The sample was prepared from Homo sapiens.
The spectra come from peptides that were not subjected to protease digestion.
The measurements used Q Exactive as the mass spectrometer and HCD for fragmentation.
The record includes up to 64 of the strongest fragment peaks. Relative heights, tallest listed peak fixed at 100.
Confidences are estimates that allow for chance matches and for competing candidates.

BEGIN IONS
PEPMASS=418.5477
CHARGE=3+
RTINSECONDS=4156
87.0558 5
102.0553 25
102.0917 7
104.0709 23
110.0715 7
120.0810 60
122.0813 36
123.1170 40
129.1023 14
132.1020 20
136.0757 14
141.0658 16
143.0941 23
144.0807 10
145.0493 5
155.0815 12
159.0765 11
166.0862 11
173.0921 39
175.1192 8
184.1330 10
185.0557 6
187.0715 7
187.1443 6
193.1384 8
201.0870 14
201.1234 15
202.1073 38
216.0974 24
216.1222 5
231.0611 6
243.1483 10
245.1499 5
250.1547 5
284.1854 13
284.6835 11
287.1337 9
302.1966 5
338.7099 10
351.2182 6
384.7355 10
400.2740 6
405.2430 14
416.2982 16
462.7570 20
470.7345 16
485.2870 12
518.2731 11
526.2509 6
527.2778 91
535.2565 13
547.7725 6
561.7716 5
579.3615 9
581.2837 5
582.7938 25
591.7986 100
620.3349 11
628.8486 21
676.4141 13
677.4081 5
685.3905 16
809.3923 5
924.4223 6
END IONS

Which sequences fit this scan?
- AEEDRARFFL: 0.99

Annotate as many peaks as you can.
immonium E at 102.0553, immonium F at 120.0810, y1 at 132.1020, a2 at 173.0921, b2 at 201.0870, y6^2 at 405.2430, y7^2 at 462.7570, y8-18^2 at 518.2731, y8^2 at 527.2778, b9^2 at 561.7716, y9-18^2 at 582.7938, y9^2 at 591.7986

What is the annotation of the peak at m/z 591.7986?
You are looking at y9^2 at m/z 591.7986, which corresponds to the last 9 residues (EEDRARFFL), charge 2+.

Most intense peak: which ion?
You are looking at y9^2 at m/z 591.7986, which corresponds to the last 9 residues (EEDRARFFL), charge 2+.

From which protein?
NSFL1 cofactor p47 (NSFL1C, Q9UNZ2), residues 18 to 27.

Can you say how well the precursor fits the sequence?
Error in ppm: +1.0 (calculated m/z 418.5473).